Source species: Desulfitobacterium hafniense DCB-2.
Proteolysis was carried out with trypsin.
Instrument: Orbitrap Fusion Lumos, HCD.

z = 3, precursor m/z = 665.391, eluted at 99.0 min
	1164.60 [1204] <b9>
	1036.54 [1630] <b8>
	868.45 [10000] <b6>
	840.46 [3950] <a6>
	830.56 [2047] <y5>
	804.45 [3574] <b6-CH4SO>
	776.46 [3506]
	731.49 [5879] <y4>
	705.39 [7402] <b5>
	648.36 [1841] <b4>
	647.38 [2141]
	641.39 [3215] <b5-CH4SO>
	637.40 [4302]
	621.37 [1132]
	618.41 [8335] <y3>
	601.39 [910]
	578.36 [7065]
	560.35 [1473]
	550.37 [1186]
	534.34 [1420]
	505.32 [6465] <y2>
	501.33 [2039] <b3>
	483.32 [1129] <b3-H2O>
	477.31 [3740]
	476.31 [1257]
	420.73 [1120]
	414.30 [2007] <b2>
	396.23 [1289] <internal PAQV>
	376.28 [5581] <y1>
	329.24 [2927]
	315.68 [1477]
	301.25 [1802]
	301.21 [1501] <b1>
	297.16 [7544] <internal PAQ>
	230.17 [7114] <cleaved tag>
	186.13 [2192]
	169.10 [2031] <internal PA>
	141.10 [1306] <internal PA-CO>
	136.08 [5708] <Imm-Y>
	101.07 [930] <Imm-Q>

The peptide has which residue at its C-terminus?
It is lysine (K).

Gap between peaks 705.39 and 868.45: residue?
A residue mass of 163.06, that of tyrosine (Y), matches the observed gap of 163.06.

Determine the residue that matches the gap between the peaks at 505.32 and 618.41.
The residue matching the gap of 113.09 is leucine or isoleucine (L/I), residue mass 113.08.

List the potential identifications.
[TMT6plex]-ALSM[Oxidation]GYPAQVILEK[TMT6plex] - 0.99

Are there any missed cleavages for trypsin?
None.